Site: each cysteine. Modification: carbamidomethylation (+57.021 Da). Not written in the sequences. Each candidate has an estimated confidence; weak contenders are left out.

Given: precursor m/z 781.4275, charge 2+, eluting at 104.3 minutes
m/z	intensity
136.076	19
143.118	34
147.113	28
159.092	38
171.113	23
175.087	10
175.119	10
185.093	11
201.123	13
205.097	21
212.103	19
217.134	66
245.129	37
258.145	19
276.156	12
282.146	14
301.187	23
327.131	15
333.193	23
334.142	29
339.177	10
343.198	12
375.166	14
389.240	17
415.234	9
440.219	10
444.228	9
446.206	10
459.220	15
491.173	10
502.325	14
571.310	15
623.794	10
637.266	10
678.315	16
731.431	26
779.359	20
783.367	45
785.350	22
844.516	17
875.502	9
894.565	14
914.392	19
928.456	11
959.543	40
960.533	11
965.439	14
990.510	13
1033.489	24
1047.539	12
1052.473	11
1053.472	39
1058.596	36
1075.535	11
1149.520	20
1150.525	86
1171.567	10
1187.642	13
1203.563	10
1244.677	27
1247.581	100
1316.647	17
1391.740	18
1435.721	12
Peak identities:
- y8, 959.54
- a2, 143.12
- internal FGE, 334.14
- y1, 147.11
- y11, 1244.68
- y6, 731.43
- b2, 171.11
- y2-H2O, 258.15
- y12, 1391.74
- y3, 389.24
- y7, 844.52
- y4, 502.33
- y10, 1187.64
- internal LTQ, 343.20
- y2, 276.16
Interpretation: AVFGEVDLTQLIEK
Chance of being right: 0.99
Molecular formula: C71H116N16O23
Precursor error: +0.3 ppm
Matched intensity: 24%
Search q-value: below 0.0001
Protein match: Cilia- and flagella-associated protein 61 N-terminal domain-containing protein (g.27482, A0A1B6FN19)
Position in protein: 82-95
Precursor neutral mass: 1560.840 Da

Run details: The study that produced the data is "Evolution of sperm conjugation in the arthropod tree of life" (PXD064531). Sample details: organism: Cuerna striata; material: spermatostyles (pooled from several males); extract: SDS-PAGE gel slice, in-gel tryptic digest; fraction: gel slice 2. Digestion protease: trypsin. Acquisition instrument: Orbitrap Fusion Lumos.